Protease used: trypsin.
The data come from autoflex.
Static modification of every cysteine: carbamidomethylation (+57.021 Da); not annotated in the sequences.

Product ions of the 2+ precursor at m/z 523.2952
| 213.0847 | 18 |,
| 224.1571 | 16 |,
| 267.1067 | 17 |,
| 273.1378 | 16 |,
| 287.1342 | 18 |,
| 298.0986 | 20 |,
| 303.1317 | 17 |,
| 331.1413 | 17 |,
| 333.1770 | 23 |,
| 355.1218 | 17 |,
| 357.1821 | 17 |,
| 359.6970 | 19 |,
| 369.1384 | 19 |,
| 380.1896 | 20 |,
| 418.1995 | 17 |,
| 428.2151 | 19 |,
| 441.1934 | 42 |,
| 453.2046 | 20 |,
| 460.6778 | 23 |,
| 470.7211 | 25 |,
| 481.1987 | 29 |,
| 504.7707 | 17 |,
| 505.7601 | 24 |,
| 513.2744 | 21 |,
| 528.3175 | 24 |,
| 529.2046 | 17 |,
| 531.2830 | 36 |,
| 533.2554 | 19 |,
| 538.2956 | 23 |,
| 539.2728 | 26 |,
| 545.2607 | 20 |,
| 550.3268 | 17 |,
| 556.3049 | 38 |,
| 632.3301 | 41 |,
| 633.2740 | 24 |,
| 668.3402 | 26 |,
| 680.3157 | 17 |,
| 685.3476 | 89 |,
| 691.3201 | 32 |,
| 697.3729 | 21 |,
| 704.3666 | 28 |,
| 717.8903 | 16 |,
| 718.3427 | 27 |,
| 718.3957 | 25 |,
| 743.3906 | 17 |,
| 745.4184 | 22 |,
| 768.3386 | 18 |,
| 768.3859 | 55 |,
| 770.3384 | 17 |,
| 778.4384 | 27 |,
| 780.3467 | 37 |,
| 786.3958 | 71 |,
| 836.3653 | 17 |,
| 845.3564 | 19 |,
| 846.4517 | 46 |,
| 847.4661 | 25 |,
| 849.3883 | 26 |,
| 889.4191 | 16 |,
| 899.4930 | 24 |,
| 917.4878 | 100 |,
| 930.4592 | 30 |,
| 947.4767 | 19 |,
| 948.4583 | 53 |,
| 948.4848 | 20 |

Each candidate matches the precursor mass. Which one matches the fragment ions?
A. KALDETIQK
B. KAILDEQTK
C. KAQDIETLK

Final answer: C, KAQDIETLK. Series b and y, matched ions: 3 for A, 3 for B and 7 for C.

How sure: 99%
Annotation: y6 (718.40), y6^2 (359.70), y7 (846.45), y8 (917.49), b5 (556.30), b6 (685.35), b7 (786.40), b5-H2O (538.30), b7-H2O (768.39)
Looks chimeric with: VSDLTQAANK [z=2] - y5 (531.28), y6 (632.33), y7 (745.42), y9 (947.48)